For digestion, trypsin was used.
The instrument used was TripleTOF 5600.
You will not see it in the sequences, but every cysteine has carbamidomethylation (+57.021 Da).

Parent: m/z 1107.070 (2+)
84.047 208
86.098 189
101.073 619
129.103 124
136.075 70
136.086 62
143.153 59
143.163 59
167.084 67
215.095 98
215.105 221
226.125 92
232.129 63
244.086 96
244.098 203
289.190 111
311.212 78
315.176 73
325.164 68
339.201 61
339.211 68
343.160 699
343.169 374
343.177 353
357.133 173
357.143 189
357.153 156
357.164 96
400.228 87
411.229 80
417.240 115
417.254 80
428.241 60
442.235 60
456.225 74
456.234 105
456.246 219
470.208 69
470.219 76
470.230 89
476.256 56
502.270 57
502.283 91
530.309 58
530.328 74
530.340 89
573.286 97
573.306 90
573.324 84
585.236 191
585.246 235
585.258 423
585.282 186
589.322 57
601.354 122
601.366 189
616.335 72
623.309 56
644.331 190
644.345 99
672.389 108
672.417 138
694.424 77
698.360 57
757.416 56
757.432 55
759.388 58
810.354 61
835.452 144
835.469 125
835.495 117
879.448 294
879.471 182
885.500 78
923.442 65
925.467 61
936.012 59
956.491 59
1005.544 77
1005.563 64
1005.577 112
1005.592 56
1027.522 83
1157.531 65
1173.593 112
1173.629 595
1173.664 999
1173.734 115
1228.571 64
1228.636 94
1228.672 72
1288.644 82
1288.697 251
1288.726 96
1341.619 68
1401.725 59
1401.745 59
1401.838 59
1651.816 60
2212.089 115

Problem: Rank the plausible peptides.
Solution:
1. VDQLPSGDLDPAGLYAALQAAK: confident

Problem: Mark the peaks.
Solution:
| m/z | ion |
|---|---|
| 86.098 | immonium L/I |
| 129.103 | y1-H2O |
| 136.075 | immonium Y |
| 215.105 | b2 |
| 289.190 | y3 |
| 339.201 | QLP internal |
| 343.160 | b3 |
| 357.143 | PSGD internal |
| 417.240 | y4 |
| 456.246 | b4 |
| 502.270 | PAGLY internal |
| 530.328 | y5 |
| 573.306 | PAGLYA internal |
| 601.366 | y6 |
| 623.309 | b6-NH3 |
| 672.417 | y7 |
| 835.469 | y8 |
| 879.448 | y18++ |
| 925.467 | b9 |
| 936.012 | y19++ |
| 1005.577 | y10 |
| 1173.664 | y12 |
| 1288.697 | y13 |

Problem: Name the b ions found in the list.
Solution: b2, b3, b4 and b9.

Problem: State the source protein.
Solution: Transketolase (SGL43_04824, A0ABM9H2G1), residues 230 to 251.